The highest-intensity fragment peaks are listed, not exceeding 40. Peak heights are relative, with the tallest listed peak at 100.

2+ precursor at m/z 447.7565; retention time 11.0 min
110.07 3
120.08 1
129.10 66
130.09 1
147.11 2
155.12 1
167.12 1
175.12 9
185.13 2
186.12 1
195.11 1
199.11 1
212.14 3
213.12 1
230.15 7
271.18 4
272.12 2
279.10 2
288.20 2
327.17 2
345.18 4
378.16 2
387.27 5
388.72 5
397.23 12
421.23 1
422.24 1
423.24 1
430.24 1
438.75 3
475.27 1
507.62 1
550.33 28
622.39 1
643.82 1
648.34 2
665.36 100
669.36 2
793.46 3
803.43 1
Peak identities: y1 (175.12), y2 (288.20), y3 (387.27), y4 (550.33), y5 (665.36), y6 (793.46), y6++ (397.23), b2 (230.15), b3 (345.18), y2-NH3 (271.18), y5-NH3 (648.34), y6-NH3++ (388.72), b2-H2O (212.14), b2-NH3 (213.12), b3-H2O (327.17), p-H2O++ (438.75), int DY (279.10), int DYV (378.16)
Peptide candidates:
* TKDYVIR - confident, 99%
Elemental formula: C40H67N11O12
Precursor mass error: +1.5 ppm
Explained intensity: 67%
Cleavages seen: 6 of 6
Organism: Akkermansia muciniphila

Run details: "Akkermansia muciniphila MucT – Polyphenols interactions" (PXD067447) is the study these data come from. The sample comes from Akkermansia muciniphila ATCC BAA-835. Experimental condition: strain: MucT (ATCC BAA-835); material: cells; medium: basal medium; treatment: vehicle control; time: 21 h. Peptides were generated by digestion with trypsin. These are HCD spectra acquired on Orbitrap Exploris 480.